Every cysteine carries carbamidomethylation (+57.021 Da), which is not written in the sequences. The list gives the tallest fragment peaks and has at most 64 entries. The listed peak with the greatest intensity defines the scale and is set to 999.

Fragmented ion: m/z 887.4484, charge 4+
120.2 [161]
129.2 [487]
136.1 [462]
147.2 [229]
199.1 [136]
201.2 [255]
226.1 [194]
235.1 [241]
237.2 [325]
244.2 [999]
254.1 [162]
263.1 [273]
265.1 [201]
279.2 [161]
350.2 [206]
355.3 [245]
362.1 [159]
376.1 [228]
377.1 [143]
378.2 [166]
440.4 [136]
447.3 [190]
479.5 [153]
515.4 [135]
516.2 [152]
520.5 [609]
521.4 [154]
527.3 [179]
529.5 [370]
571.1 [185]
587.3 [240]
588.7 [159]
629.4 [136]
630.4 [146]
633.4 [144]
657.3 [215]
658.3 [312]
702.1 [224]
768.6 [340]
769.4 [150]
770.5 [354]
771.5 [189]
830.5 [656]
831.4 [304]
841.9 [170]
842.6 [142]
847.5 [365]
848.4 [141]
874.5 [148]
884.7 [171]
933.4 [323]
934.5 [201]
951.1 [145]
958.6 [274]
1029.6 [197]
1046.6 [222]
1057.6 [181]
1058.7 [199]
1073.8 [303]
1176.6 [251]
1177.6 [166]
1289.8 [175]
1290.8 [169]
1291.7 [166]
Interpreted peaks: 120.2 -> imm. F, 129.2 -> a1 or y1-H2O, 136.1 -> imm. Y, 147.2 -> y1, 226.1 -> a2 or y2-H2O, 237.2 -> b2-NH3, 244.2 -> y2, 254.1 -> b2, 440.4 -> b3, 529.5 -> b9++, 587.3 -> b4, 630.4 -> a5, 633.4 -> y5, 658.3 -> b5, 702.1 -> y11++ or b12-H2O++, 768.6 -> b13++, 770.5 -> y6, 771.5 -> y6 M+1, 830.5 -> b7, 831.4 -> b7 M+1, 841.9 -> b14++, 933.4 -> y7, 934.5 -> y7 M+1, 958.6 -> b8, 1029.6 -> a9, 1057.6 -> b9, 1176.6 -> y9, 1177.6 -> y9 M+1, 1289.8 -> y10, 1290.8 -> y10 M+1
Interpretation: RPWFAGDKVTYVDFLAYDILDQYHIFEPK
How sure: confident, 99%
Formula: C171H240N38O45; Calculated monoisotopic mass: 3545.7660 Da; Precursor error: -0.4 ppm; Share of listed intensity explained: 56%; Cleavages seen: 16 of 28; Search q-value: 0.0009; Precursor neutral mass: 3545.764 Da; Order not shown by the fragments: R1-P2, G6-D7, T10-D13, L15-I19, D21-Q22, I25-E27

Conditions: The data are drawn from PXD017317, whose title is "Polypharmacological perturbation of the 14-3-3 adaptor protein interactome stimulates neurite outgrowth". The sample comes from Rattus norvegicus. Sample details: material: cortical neuron lysate; time: 7 days in vitro; extract: GST-14-3-3 epsilon pull-down. Digestion of the proteins employed trypsin. Recorded on Orbitrap Fusion. Fragments were measured at unit resolution, so match them within 0.5 m/z.